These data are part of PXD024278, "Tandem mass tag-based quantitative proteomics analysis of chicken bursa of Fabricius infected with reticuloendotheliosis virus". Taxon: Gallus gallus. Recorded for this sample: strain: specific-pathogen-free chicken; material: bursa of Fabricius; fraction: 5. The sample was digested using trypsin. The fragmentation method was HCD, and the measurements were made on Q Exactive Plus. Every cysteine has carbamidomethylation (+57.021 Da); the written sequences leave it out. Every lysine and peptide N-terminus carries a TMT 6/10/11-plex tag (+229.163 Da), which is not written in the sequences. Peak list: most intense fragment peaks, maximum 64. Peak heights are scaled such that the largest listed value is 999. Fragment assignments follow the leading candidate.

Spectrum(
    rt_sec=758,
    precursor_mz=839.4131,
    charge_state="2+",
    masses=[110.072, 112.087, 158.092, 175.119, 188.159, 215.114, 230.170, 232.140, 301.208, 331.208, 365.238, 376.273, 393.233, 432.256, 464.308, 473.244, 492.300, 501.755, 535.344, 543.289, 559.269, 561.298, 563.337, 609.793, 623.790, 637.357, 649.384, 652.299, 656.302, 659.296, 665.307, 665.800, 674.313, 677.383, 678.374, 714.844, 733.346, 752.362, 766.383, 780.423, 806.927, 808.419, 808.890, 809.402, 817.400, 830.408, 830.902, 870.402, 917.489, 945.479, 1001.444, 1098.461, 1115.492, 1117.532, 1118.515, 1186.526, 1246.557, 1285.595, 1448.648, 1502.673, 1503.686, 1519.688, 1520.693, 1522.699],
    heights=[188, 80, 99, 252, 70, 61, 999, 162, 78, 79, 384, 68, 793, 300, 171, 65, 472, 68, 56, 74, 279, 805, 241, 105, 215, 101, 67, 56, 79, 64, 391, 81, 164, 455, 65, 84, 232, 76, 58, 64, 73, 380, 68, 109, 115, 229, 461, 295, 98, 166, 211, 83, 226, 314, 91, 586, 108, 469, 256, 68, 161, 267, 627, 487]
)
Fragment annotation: 175.12 = y1; 232.14 = y2; 331.21 = y3; 432.26 = y4; 561.30 = y5; 733.35 = y7; 870.40 = y8; 1001.44 = y9; 1115.49 = y10; 1186.53 = y11; 1285.60 = y12; 393.23 = b1; 492.30 = b2; 563.34 = b3; 677.38 = b4; 808.42 = b5; 945.48 = b6; 473.24 = b6^2+; 501.76 = b7^2+; 1117.53 = b8; 559.27 = b8^2+; 623.79 = b9^2+; 674.31 = b10^2+; 752.36 = b12^2+; 158.09 = y1-17; 215.11 = y2-17; 543.29 = y5-18; 659.30 = y6-17; 1098.46 = y10-17; 665.31 = b10-18^2+; 665.80 = b10-17^2+; 714.84 = b11-18^2+; 365.24 = a1; 464.31 = a2; 535.34 = a3; 649.38 = a4; 780.42 = a5; 917.49 = a6; 830.41 = prec-18^2+; 830.90 = prec-17^2+; 110.07 = imm. H; 112.09 = imm. R-17; 230.17 = cleaved tag
Call: YVANMHGDETVGR 0.99
Formula: C68[13C]4H113N20[15N]O23S; Theoretical neutral mass: 1676.8143 Da; Precursor mass error: -1.6 ppm; Backbone bonds with an ion: 12 of 12; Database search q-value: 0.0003; Protein: Carboxypeptidase M (CPM, E1C041); Taxon: Gallus gallus; Residues the ladder does not order: none